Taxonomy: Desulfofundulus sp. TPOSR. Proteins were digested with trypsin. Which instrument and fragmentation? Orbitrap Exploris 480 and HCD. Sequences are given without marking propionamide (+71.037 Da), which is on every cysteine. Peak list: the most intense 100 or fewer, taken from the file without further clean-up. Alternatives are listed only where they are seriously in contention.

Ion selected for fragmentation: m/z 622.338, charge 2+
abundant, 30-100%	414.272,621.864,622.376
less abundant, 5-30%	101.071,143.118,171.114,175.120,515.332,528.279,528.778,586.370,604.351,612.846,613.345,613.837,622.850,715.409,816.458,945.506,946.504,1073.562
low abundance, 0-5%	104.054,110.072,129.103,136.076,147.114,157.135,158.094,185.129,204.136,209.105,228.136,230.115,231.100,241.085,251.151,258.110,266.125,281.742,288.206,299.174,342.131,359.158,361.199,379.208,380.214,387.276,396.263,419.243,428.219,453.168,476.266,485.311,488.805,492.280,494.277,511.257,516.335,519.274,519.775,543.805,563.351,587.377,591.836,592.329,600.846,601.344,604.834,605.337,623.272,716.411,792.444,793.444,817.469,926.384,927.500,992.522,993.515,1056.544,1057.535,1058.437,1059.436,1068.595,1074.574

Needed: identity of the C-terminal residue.
Arginine, R.

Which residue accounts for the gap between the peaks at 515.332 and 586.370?
Here the gap is 71.038, a match for alanine (A) with its residue mass of 71.037.

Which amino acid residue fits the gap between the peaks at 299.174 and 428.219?
For a gap of 129.045, the match is glutamate (E), with residue mass 129.043.

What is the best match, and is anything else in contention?
AVQETEAGAVIR
How sure: high

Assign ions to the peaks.
101.071 = imm(Q); 143.118 = a2; 158.094 = y1-NH3; 171.114 = b2; 175.120 = y1; 228.136 = VQ internal; 230.115 = QE-CO internal; 231.100 = ET internal; 258.110 = QE internal; 288.206 = y2; 299.174 = b3; 359.158 = QET internal; 387.276 = y3; 428.219 = b4; 511.257 = b5-H2O; 515.332 = y5; 516.335 = y5 13C; 528.279 = y10-H2O^2+; 528.778 = y10-H2O^2+ 13C; 586.370 = y6; 587.377 = y6 13C; 613.345 = p-H2O^2+; 613.837 = p-NH3^2+; 715.409 = y7; 716.411 = y7 13C; 816.458 = y8; 817.469 = y8 13C; 927.500 = y9-H2O; 945.506 = y9; 946.504 = y9 13C; 1056.544 = y10-NH3; 1073.562 = y10; 1074.574 = y10 13C

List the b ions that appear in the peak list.
b2, b3 and b4.

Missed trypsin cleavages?
None were missed.